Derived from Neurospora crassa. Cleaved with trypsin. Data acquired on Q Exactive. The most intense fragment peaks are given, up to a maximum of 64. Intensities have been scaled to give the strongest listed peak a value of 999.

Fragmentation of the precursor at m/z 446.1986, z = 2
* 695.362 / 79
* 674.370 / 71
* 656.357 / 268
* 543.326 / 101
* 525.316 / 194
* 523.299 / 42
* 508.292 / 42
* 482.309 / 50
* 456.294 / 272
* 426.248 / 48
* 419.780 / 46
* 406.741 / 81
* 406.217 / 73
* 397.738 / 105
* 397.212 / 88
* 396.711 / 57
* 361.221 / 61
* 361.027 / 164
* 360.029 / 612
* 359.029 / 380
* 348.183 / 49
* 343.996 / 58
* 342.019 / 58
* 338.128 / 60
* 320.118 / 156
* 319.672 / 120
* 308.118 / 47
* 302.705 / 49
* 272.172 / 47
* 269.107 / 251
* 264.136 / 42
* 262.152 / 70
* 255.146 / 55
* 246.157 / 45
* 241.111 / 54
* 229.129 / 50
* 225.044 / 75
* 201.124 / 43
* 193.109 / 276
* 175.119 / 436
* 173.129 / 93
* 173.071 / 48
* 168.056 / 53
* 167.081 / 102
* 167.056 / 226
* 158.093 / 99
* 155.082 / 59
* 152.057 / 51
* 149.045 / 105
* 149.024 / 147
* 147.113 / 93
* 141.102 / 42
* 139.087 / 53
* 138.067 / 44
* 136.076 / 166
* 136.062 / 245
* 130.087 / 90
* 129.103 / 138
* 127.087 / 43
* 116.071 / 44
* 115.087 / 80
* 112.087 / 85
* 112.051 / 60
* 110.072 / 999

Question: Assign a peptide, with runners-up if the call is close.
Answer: HMS(ph)PLAR
Confidence in the match: 0.99

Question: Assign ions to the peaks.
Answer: 175.119 = y1+, 246.157 = y2+, 456.294 = y4+, 269.107 = b2+, 158.093 = y1-NH3+, 229.129 = y2-NH3+, 525.316 = y5-H3PO4+, 656.357 = y6-H3PO4+, 338.128 = b3-H3PO4+, 241.111 = a2+, 397.212 = precursor-H3PO4++, 110.072 = imm. H, 112.087 = imm. R-NH3